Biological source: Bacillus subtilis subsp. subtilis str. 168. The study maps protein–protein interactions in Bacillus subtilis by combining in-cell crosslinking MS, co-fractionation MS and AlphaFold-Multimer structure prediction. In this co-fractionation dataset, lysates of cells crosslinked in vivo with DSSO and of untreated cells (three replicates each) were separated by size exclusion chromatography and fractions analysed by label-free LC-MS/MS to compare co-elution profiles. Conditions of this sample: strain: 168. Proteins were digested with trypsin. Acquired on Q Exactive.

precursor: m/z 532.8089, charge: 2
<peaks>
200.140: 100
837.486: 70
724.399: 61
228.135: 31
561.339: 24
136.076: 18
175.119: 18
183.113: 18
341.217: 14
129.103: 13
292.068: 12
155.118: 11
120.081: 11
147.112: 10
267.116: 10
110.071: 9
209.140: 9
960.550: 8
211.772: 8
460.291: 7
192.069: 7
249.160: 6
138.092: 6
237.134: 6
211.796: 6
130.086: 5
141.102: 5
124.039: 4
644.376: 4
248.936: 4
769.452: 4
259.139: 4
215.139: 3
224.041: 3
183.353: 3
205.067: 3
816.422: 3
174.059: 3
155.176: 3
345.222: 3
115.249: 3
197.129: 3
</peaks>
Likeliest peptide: NLLYTAITR [99%]
Chemical formula: C48H81N13O14
Mass error: +0.6 ppm
Intensity explained: 64%
Bond coverage: 5 of 8
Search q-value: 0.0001
Protein: ATP-dependent RecD2 DNA helicase (recD2, O34481)
Position in protein: 713-721
Protein's organism: Bacillus subtilis
Precursor neutral mass: 1063.603 Da
Order not fixed by the main ion series: N1-L2, A6-T8
Fragment annotation: y1 175.119; y4 460.291; y5 561.339; y6 724.399; y7 837.486; b2 228.135; b3 341.217; y2-NH3 259.139; a2 200.140; int. IT-H2O 197.129; int. IT 215.139; imm Y 136.076